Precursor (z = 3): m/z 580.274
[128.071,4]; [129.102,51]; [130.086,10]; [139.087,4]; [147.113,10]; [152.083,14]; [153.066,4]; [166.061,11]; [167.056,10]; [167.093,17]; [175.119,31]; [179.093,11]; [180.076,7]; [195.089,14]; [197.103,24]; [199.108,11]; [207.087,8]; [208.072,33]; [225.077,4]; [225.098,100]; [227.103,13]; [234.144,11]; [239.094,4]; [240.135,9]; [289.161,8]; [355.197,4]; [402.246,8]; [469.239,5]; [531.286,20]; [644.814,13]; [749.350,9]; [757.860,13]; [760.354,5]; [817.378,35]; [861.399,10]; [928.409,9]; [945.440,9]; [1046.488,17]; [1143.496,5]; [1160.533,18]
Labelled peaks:
175.12  y1
197.10  a2
199.11  int PE-CO
207.09  b2-H2O
225.10  b2
227.10  int PE
289.16  y2
355.20  int PEK
402.25  y3
469.24  int PEKN
531.29  y4
644.81  y11 2+
749.35  y13-NH3 2+
757.86  y13 2+
760.35  y6
817.38  y7
928.41  y8-NH3
945.44  y8
1046.49  y9
1143.50  y10-NH3
1160.53  y10
Leading candidate: SHPEKNTQGNDEINR (confidence 99%)
Chemical formula: C69H111N25O28
Intensity explained: 60%
Bonds covered: 11 of 14
Precursor neutral mass: 1737.800 Da

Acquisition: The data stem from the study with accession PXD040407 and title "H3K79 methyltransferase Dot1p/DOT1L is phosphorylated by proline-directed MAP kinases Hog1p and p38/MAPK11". Material from Saccharomyces cerevisiae was analysed. Sample details: material: purified Dot1p protein (gel band). enzyme=trypsin. For these measurements the instrument was Q Exactive HF.